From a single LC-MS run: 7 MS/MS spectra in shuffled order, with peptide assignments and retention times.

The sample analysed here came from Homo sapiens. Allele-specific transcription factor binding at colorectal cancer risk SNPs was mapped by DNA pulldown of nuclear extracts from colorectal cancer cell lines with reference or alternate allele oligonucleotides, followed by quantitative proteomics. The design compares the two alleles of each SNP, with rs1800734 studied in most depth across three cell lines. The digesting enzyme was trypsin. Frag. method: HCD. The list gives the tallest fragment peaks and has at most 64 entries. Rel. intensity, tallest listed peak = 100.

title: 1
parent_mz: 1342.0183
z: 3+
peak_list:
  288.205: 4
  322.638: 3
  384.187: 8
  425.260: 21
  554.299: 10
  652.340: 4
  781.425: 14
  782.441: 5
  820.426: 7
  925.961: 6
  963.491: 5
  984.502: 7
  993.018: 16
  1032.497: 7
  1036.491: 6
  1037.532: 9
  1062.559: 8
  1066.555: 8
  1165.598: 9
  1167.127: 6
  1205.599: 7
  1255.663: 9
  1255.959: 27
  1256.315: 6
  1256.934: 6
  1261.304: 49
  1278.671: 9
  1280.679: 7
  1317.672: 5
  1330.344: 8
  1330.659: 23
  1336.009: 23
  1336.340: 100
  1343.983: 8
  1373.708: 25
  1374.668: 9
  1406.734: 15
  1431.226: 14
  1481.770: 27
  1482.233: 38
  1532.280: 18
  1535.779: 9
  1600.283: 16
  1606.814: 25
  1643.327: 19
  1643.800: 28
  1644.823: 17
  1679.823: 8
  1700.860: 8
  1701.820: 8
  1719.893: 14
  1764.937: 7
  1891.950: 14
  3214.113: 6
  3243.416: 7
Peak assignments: y(2) at 288.205, PASQ internal at 384.187, y(3) at 425.260, y(4) at 554.299, y(6) at 781.425, b(9) at 963.491, y(16)-NH3²⁺ at 984.502, y(16)²⁺ at 993.018, y(8) at 1037.532, b(10) at 1062.559, y(17)²⁺ at 1066.555, y(9) at 1165.598, y(33)³⁺ at 1261.304, y(10) at 1278.671, y(21)²⁺ at 1280.679, precursor-H2O³⁺ at 1336.009, precursor-NH3³⁺ at 1336.340, y(23)²⁺ at 1373.708, y(11) at 1406.734, y(25)²⁺ at 1481.770, y(12) at 1535.779, y(13) at 1606.814, y(28)²⁺ at 1643.327, y(14) at 1719.893
Assignment: EIPASQLSHVSESVNNSIFHQIAEQLQQQNLEHLR
Confidence: near certain, 99%
Recorded at 203.4 min

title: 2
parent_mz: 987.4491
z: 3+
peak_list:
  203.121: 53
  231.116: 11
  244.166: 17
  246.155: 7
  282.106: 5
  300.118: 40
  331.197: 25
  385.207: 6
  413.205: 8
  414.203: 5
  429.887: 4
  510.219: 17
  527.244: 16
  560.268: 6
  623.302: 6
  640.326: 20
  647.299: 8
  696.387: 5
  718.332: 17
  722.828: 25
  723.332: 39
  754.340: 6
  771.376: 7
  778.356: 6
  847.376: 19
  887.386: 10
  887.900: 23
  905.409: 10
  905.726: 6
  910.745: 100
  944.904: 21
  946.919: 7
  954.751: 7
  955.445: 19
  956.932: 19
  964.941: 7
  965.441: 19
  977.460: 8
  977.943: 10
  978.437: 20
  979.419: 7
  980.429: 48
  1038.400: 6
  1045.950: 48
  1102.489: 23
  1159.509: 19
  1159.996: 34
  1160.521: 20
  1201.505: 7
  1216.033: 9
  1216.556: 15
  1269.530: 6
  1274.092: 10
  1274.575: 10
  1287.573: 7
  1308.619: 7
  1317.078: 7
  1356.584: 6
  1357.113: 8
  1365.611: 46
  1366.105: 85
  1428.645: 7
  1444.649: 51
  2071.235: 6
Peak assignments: a(2) at 203.121, b(2) at 231.116, y(2) at 244.166, PSD-H2O internal at 282.106, PSD internal at 300.118, y(3) at 331.197, PSDL internal at 413.205, PSDLN internal at 527.244, y(6) at 560.268, PSDLNL internal at 640.326, y(7) at 647.299, y(8) at 718.332, y(14)²⁺ at 722.828, y(14)²⁺+i at 723.332, y(15)-NH3²⁺ at 778.356, y(9) at 847.376, y(17)²⁺ at 887.386, y(26)³⁺ at 910.745, y(18)²⁺ at 944.904, y(19)²⁺ at 980.429, y(20)²⁺ at 1045.950, y(21)²⁺ at 1102.489, y(22)²⁺ at 1159.509, y(23)²⁺ at 1216.033, y(25)²⁺ at 1317.078, y(26)-H2O²⁺ at 1356.584, y(26)-NH3²⁺ at 1357.113, y(26)²⁺ at 1365.611, y(26)²⁺+i at 1366.105, y(14) at 1444.649
Assignment: VMPSDLNLMADNSQPENEKEASGGDSPK
Confidence: near certain, 99%
Recorded at 70.2 min

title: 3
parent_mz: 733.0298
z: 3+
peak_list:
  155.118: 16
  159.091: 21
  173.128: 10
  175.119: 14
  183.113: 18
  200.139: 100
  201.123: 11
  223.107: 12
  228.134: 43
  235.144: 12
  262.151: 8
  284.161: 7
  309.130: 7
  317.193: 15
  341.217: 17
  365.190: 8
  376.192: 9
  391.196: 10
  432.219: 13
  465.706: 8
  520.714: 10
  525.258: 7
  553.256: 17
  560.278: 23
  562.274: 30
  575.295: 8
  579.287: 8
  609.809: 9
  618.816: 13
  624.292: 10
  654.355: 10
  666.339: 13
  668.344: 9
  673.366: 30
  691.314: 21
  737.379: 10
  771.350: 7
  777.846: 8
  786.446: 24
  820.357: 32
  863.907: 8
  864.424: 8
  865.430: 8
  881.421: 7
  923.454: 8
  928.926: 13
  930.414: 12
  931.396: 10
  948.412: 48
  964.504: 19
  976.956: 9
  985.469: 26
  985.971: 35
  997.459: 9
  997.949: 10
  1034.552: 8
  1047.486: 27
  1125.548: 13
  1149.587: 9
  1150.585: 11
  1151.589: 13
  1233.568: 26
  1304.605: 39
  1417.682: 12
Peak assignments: immonium W at 159.091, y(1) at 175.119, a(2) at 200.139, b(2) at 228.134, y(2) at 262.151, GNH internal at 309.130, b(3) at 341.217, NHL internal at 365.190, y(3) at 376.192, y(7)-H2O²⁺ at 465.706, y(4) at 562.274, y(5) at 691.314, y(6) at 820.357, y(15)²⁺ at 928.926, y(7)-H2O at 930.414, y(7)-NH3 at 931.396, y(7) at 948.412, b(9) at 964.504, y(16)-NH3²⁺ at 976.956, y(16)²⁺ at 985.469, y(16)²⁺+i at 985.971, y(8) at 1047.486, b(10) at 1150.585, b(10)+i at 1151.589, y(9) at 1233.568, y(10) at 1304.605, y(11) at 1417.682
Assignment: NILMGNHLAWVQEEWNSR
Confidence: near certain, 99%
Recorded at 141.9 min

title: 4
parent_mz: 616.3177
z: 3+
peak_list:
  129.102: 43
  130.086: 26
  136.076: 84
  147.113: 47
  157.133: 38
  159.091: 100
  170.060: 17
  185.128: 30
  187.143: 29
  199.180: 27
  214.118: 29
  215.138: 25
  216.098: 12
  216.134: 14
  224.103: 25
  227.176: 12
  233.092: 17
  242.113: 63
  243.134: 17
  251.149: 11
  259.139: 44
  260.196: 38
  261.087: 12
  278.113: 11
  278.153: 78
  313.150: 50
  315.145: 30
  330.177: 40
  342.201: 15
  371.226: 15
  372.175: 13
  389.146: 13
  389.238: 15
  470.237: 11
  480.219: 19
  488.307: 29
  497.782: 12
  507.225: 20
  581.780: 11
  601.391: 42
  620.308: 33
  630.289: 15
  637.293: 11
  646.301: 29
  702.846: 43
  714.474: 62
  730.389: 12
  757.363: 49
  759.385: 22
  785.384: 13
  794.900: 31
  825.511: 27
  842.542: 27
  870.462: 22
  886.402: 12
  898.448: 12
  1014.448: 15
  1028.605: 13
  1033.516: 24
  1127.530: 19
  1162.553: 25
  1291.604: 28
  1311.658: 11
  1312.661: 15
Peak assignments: y(1)-H2O at 129.102, y(1)-NH3 at 130.086, immonium Y at 136.076, y(1) at 147.113, AI-CO internal at 157.133, AI internal at 185.128, II-CO internal at 199.180, IE-CO internal at 215.138, II internal at 227.176, b(2)-NH3 at 242.113, IE internal at 243.134, LH internal at 251.149, b(2) at 259.139, y(2) at 278.153, b(3)-NH3 at 313.150, b(3) at 330.177, IEE internal at 372.175, HLND internal at 480.219, y(4) at 507.225, y(9)²⁺ at 581.780, y(5) at 620.308, y(10)-H2O²⁺ at 637.293, y(10)²⁺ at 646.301, y(11)²⁺ at 702.846, y(6) at 757.363, y(12)²⁺ at 759.385, y(13)²⁺ at 794.900, y(8) at 1033.516, y(9) at 1162.553, y(10) at 1291.604
Assignment: [+43.0058]-SKAIIEEYLHLNDMK
Confidence: near certain, 99%
Recorded at 140.6 min

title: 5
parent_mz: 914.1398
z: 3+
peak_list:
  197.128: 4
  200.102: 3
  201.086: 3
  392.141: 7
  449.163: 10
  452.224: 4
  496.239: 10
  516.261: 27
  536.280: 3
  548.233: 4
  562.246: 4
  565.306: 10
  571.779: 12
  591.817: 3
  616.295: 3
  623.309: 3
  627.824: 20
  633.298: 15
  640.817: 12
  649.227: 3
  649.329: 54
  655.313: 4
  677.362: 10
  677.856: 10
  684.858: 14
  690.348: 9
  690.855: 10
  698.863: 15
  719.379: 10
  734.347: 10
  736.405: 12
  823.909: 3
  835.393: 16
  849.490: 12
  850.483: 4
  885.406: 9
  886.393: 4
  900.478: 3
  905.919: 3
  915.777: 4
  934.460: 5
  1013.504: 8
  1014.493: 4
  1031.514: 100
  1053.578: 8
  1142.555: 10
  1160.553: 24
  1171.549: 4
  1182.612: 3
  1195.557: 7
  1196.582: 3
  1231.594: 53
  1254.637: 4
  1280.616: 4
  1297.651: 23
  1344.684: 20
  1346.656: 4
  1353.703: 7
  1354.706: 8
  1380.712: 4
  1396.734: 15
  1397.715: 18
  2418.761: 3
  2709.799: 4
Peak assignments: PV internal at 197.128, AE internal at 201.086, GFED internal at 449.163, NSHL internal at 452.224, y(4) at 496.239, y(9)²⁺ at 516.261, PVTTH internal at 536.280, y(10)-H2O²⁺ at 571.779, b(10)²⁺ at 591.817, y(11)²⁺ at 616.295, PVTTHS internal at 623.309, y(5) at 633.298, b(11)-NH3²⁺ at 640.817, b(11)²⁺ at 649.329, b(12)-NH3²⁺ at 690.348, b(12)-NH3²⁺+i at 690.855, b(12)²⁺ at 698.863, b(6)-NH3 at 719.379, y(6) at 734.347, b(6) at 736.405, y(7) at 835.393, b(7) at 849.490, y(8) at 934.460, y(9)-H2O at 1013.504, y(9)-NH3 at 1014.493, y(9) at 1031.514, b(9) at 1053.578, y(10)-H2O at 1142.555, y(10) at 1160.553, b(10) at 1182.612, y(11) at 1231.594, b(11)-NH3 at 1280.616, b(11) at 1297.651, y(12) at 1344.684, b(12) at 1396.734
Assignment: [+43.0058]-LNSHLKLGFEDVIAEPVTTHSFDK
Confidence: very likely, 90%
Close rivals: LNSHLK[+43.0058]LGFEDVIAEPVTTHSFDK, long shot, 5%
The peaks do not settle the modification site.
Recorded at 140.9 min

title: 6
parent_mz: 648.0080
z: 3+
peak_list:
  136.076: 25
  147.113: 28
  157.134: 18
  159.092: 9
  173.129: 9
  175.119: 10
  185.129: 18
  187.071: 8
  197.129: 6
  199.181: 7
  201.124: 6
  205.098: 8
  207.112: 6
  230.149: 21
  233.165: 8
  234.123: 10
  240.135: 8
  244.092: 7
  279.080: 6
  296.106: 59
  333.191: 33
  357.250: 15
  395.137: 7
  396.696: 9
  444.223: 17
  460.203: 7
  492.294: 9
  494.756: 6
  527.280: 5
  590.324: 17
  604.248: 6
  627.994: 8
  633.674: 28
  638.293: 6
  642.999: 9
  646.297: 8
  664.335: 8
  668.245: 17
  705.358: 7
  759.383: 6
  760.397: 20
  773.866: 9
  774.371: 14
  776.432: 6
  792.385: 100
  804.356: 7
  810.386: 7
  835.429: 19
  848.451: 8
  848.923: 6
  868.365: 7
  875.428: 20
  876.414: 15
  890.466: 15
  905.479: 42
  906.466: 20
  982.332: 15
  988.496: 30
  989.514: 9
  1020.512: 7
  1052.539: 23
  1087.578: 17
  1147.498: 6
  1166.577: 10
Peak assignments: y(1) at 147.113, immonium W at 159.092, y(2) at 333.191, y(6)²⁺ at 396.696, y(3)-H2O at 444.223, SDKE internal at 460.203, y(4) at 590.324, y(5) at 705.358, y(6)-H2O at 774.371, b(6) at 776.432, y(6) at 792.385, y(13)²⁺ at 835.429, b(7) at 890.466, y(7) at 905.479, b(8)-NH3 at 1020.512, y(8) at 1052.539, y(9) at 1166.577
Assignment: [+43.0058]-TKKDFINFISDKEWK
Confidence: near certain, 99%
Recorded at 111.5 min

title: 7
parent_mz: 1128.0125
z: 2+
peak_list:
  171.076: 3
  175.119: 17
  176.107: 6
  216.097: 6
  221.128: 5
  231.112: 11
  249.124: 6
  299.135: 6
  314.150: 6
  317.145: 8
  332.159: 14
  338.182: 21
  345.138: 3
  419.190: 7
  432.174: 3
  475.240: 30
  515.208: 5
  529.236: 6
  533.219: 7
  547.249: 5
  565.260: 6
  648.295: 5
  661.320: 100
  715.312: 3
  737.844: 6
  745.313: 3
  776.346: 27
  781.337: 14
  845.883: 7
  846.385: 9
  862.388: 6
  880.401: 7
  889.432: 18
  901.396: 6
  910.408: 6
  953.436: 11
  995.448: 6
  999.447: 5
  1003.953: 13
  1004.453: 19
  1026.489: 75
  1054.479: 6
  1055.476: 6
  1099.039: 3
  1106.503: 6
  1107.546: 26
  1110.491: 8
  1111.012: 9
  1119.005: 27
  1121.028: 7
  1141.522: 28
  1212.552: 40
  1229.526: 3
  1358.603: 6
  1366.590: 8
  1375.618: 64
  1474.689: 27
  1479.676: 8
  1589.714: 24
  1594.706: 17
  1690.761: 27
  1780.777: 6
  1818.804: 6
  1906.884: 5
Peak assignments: y(1) at 175.119, SQ internal at 216.097, a(2) at 221.128, b(2)-H2O at 231.112, b(2) at 249.124, TSQ-H2O internal at 299.135, TSQ internal at 317.145, b(3)-H2O at 332.159, y(2) at 338.182, QTD internal at 345.138, b(4)-H2O at 419.190, SQTD internal at 432.174, y(3) at 475.240, b(5)-H2O at 547.249, b(5) at 565.260, b(6)-H2O at 648.295, y(4) at 661.320, y(11)²⁺ at 737.844, y(5) at 776.346, b(7) at 781.337, y(13)²⁺ at 845.883, y(13)²⁺+i at 846.385, b(8)-H2O at 862.388, b(8) at 880.401, y(6) at 889.432, y(14)-NH3²⁺ at 901.396, y(15)²⁺ at 953.436, y(16)-NH3²⁺ at 995.448, y(16)²⁺ at 1003.953, y(16)²⁺+i at 1004.453, y(7) at 1026.489, y(17)²⁺ at 1054.479, precursor-H2O²⁺ at 1119.005, y(8) at 1141.522, y(9) at 1212.552, b(11) at 1229.526, y(10)-NH3 at 1358.603, b(12) at 1366.590, y(10) at 1375.618, y(11) at 1474.689, b(13) at 1479.676, y(12) at 1589.714, b(14) at 1594.706, y(13) at 1690.761, b(15) at 1780.777, y(14) at 1818.804
Assignment: FTTSQTDVYADHLDWHYR
Confidence: near certain, 99%
Recorded at 81.9 min